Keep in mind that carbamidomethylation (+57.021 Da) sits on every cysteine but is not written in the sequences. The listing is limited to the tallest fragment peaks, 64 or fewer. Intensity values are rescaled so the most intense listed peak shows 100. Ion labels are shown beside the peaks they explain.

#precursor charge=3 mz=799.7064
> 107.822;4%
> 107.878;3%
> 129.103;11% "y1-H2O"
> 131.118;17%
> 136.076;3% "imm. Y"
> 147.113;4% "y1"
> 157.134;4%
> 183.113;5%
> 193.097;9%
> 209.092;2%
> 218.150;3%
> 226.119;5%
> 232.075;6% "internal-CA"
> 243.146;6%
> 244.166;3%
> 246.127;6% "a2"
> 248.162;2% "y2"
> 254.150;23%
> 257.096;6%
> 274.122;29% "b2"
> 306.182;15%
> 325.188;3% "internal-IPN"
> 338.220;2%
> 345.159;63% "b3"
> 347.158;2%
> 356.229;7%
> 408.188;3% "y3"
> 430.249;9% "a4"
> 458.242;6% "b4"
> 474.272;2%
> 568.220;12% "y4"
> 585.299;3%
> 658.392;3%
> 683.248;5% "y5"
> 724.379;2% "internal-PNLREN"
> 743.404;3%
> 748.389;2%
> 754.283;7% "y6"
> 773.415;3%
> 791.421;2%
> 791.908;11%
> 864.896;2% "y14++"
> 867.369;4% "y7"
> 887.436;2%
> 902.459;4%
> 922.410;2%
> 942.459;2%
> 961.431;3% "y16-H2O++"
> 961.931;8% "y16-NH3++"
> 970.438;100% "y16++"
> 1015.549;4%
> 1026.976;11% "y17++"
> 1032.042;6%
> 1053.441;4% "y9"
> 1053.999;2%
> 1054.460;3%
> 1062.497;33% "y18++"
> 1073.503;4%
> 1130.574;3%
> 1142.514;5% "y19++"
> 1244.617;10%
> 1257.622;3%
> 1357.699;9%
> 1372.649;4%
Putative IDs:
#1 LCAIPNLRENYGELADCCTK	near certain
PTMs: only the fixed ones
Elemental formula: C99H161N29O34S3
Intensity explained: 62%

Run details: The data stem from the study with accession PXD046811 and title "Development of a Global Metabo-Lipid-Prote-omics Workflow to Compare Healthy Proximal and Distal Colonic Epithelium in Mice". The origin of the sample is Mus musculus. Sample conditions: genotype: wild type; health: healthy. The protein sample was treated with trypsin for digestion. The fragmentation method was HCD, and the measurements were made on Q Exactive HF-X.